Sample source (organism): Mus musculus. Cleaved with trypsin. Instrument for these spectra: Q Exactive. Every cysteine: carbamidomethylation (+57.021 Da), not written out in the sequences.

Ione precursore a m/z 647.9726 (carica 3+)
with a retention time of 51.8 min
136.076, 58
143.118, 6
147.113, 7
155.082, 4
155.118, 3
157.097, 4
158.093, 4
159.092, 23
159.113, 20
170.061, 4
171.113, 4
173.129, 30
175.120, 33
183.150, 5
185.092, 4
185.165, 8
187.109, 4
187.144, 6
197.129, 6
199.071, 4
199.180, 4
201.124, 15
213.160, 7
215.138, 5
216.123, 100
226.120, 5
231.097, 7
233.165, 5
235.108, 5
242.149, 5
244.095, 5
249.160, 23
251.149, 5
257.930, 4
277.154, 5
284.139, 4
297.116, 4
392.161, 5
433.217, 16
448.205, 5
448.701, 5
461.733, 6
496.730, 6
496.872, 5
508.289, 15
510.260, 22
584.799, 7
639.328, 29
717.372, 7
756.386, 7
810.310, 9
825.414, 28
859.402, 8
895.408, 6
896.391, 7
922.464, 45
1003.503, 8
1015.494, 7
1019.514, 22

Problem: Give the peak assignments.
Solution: y1 +R = 175.120, y4 +YGL = 508.289, y5 +M = 639.328, y6 +W = 825.414, y7 +P = 922.464, y7²⁺ = 461.733, y8 +P = 1019.514, y8²⁺ = 510.260, b6 = 810.310, y1-NH3 = 158.093, b7-CH4SO = 859.402, a2 = 235.108, GL-CO internal = 143.118, GL internal = 171.113, PW internal = 284.139, imm. Y = 136.076, imm. W = 159.092

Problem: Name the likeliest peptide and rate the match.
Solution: FDDM[Oxidation]RELPPWMYGLR - 0.99

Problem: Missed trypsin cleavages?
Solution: The number of missed sites is 1: after R5.

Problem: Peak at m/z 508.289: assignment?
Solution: That peak, m/z 508.289, is y4: the last 4 residues (YGLR), charge 1+.

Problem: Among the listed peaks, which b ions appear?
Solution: b6.